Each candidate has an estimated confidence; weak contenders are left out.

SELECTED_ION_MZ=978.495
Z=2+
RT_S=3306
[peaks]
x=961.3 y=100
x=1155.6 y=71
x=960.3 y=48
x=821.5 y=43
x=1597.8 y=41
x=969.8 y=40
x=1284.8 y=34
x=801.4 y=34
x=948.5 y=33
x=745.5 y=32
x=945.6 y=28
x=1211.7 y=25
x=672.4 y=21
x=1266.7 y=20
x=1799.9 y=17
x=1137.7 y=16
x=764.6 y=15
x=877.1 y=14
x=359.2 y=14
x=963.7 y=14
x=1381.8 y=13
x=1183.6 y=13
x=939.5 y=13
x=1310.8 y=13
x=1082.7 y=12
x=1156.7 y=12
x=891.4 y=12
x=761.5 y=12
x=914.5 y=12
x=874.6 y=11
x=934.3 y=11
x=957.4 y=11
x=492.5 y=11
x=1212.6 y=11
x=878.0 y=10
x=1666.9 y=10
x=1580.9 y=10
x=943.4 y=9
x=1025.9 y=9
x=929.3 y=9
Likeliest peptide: KE(cam)NSREPLAEVASESPR (35%); else (cam)-KENSREPLAEVASESPR (30%); else K(cam)ENSREPLAEVASESPR (10%)
The peaks do not settle the modification site.
Fragment assignments (first sequence):
y3: 359.2
b5: 672.4
y7: 745.5
y14^2+: 764.6
b6: 801.4
y15^2+: 821.5
y8: 874.6
y16^2+: 914.5
y9: 945.6
precursor-H2O^2+: 969.8
b9: 1082.7
y11-H2O: 1137.7
y11: 1155.6
y11 13C: 1156.7
b10: 1211.7
b10 13C: 1212.6
y12-H2O: 1266.7
y12: 1284.8
b11: 1310.8
b12: 1381.8
b14-NH3: 1580.9
b14: 1597.8
b15-H2O: 1666.9

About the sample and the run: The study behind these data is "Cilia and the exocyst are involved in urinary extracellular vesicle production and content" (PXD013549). The sample material stems from Canis lupus familiaris. Recorded for this sample: strain: MDCK; material: extracellular vesicles from conditioned medium; medium: MEM with 5% exosome-depleted FBS; extract: ultracentrifugation pellet, tryptic digest. Digestion of the proteins employed trypsin. These spectra were measured on LTQ Orbitrap Elite. Fragment m/z values are accurate only to about 0.5.